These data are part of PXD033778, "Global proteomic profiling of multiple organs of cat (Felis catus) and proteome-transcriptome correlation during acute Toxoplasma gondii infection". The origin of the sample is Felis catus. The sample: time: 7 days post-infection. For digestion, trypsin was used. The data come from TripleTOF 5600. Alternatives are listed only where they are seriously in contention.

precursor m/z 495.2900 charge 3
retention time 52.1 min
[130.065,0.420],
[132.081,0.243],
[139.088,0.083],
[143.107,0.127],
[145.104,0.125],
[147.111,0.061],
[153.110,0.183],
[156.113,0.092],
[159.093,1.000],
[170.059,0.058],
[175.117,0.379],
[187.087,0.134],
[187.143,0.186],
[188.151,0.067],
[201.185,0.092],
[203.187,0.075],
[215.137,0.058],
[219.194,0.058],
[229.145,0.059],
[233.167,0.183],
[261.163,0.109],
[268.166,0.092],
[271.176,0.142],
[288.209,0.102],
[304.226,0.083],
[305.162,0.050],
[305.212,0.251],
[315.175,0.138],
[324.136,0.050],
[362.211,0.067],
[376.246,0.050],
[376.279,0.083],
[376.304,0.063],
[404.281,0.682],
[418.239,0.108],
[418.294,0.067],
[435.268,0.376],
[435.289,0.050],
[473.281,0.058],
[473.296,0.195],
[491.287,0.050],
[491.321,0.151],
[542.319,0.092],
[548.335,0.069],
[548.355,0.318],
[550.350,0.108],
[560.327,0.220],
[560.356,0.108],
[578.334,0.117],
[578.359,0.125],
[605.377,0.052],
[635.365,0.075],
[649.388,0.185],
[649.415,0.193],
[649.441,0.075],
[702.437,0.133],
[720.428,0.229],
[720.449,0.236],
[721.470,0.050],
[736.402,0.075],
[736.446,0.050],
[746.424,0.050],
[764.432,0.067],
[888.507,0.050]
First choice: [+304.2054]-VSSWATLFLR - very high
Modified residues: an iTRAQ 8-plex tag on the N-terminus
Chemical formula: C63[13C]7H110N17[15N]O17
Backbone bonds with an ion: 9 of 9
Protein match: Integrin subunit alpha 3 (ITGA3, A0ABI7Z194)
Measured neutral mass: 1482.848 Da
Residues whose order the peaks leave open: none
Marked peaks: 159.09 (Imm-W); 175.12 (y1); 233.17 (LF-CO internal); 261.16 (LF internal); 271.18 (y2-NH3); 288.21 (y2); 305.21 (cleaved tag); 362.21 (TLF internal); 404.28 (b1); 418.24 (y3-NH3); 435.27 (y3); 473.30 (b2-H2O); 491.32 (b2); 548.36 (y4); 550.35 (a3); 560.33 (b3-H2O); 578.33 (b3); 649.42 (y5); 702.44 (y6-H2O); 720.45 (y6); 746.42 (b4-H2O); 764.43 (b4); 888.51 (y7-H2O)